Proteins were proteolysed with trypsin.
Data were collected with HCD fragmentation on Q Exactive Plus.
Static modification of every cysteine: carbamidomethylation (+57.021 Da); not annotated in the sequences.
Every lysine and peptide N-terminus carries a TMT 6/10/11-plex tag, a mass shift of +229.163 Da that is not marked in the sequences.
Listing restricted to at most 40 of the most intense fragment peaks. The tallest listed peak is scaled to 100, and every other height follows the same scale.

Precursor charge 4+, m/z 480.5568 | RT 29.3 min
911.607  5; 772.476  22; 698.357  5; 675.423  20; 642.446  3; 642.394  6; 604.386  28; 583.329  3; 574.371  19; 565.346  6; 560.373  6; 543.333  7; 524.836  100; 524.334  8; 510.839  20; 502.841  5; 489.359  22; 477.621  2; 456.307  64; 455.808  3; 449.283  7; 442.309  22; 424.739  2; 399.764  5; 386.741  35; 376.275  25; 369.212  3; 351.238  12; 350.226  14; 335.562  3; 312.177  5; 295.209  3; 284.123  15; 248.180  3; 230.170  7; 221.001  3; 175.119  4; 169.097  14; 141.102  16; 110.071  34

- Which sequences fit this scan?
  KNPIHVPADLK 99%

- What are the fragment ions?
  - y1, 376.275
- y2, 489.359
- y3, 604.386
- y4, 675.423
- y5, 772.476
- y5++, 386.741
- b2++, 351.238
- b3++, 399.764
- b4, 911.607
- b4++, 456.307
- b5++, 524.836
- b5+++, 350.226
- b6++, 574.371
- b9+++, 477.621
- int(PA-CO), 141.102
- int(PA), 169.097
- int(PAD), 284.123
- immonium H, 110.071
- cleaved tag, 230.170

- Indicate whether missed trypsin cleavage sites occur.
  Missed cleavages: 1; C-terminal to K1.